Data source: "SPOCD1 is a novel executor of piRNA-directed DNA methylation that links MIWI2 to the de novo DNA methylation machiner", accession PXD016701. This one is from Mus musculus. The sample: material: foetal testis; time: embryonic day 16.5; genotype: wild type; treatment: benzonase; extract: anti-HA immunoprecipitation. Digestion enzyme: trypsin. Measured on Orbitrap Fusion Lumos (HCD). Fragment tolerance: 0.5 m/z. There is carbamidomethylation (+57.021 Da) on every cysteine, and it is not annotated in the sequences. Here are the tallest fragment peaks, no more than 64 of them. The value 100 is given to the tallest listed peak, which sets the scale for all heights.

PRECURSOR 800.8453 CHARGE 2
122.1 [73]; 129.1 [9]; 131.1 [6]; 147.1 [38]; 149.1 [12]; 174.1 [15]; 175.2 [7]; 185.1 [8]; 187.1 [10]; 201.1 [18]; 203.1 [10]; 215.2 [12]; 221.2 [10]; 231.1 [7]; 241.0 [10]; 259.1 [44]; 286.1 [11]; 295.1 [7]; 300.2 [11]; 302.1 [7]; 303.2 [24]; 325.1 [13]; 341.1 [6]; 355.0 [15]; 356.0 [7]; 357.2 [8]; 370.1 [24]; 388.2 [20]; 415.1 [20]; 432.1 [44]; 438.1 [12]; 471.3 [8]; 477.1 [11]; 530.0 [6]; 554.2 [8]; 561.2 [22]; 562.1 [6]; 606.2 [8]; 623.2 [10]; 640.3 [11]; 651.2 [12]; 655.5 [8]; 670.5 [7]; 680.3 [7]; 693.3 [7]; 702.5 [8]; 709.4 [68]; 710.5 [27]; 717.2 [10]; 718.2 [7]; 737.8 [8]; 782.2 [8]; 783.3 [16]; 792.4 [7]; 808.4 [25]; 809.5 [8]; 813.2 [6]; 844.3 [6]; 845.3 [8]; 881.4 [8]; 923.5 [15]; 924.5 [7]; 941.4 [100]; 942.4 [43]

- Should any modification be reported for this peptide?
  Yes, record acetylation on the N-terminus.

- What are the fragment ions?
  m/z 147.1: y1
m/z 477.1: y5
m/z 640.3: y6
m/z 844.3: y8
m/z 941.4: y9
m/z 471.3: y9++
m/z 174.1: b1
m/z 303.2: b2
m/z 432.1: b3
m/z 561.2: b4
m/z 129.1: y1-H2O
m/z 187.1: y2-NH3
m/z 623.2: y6-NH3
m/z 923.5: y9-H2O
m/z 562.1: b4 13C
m/z 924.5: y9-H2O 13C
m/z 942.4: y9 13C

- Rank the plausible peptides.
  1. (+42.01)-MEEEVPGFYGESGK (prob. 99%)